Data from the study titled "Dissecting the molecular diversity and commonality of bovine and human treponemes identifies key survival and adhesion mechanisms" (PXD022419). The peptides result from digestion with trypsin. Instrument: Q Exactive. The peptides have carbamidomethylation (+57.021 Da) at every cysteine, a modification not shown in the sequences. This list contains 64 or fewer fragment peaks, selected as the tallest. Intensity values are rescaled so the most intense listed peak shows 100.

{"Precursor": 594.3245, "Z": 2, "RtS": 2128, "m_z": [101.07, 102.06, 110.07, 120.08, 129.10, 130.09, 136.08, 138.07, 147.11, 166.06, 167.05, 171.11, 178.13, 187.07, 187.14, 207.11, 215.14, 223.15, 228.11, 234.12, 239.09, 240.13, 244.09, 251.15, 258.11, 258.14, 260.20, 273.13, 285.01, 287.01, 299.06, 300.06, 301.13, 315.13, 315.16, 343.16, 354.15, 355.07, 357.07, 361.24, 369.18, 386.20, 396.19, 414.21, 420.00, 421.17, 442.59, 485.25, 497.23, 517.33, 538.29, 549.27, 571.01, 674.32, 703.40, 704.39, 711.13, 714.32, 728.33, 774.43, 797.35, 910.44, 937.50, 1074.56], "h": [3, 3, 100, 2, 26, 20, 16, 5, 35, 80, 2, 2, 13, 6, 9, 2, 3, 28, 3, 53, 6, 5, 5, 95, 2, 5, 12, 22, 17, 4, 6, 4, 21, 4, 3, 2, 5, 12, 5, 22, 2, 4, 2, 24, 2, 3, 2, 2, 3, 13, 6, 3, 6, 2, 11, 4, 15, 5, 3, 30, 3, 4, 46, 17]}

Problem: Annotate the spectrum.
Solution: 102.06 is E immonium; 110.07 is H immonium; 129.10 is y1-H2O; 130.09 is y1-NH3; 136.08 is Y immonium; 147.11 is y1; 187.07 is GE internal; 187.14 is TL-CO internal; 215.14 is TL internal; 223.15 is a2; 240.13 is GVT-H2O internal; 244.09 is GEG internal; 251.15 is b2; 258.11 is AGE internal; 258.14 is GVT internal; 260.20 is y2; 273.13 is HY-CO internal; 301.13 is HY internal; 315.13 is AGEG internal; 343.16 is GEGV internal; 361.24 is y3; 414.21 is b3; 421.17 is YAGE internal; 485.25 is b4; 517.33 is y5; 703.40 is y7; 728.33 is b7; 774.43 is y8; 910.44 is b9-H2O; 937.50 is y9; 1074.56 is y10

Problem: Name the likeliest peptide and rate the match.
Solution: IHYAGEGVTLK
ID confidence: almost certain

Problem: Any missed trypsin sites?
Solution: None.

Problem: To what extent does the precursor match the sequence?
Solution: By calculation the m/z is 594.3246, which means an error of -0.1 ppm.

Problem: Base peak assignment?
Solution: The annotation at m/z 110.07 is H immonium, which stands for the immonium ion of histidine.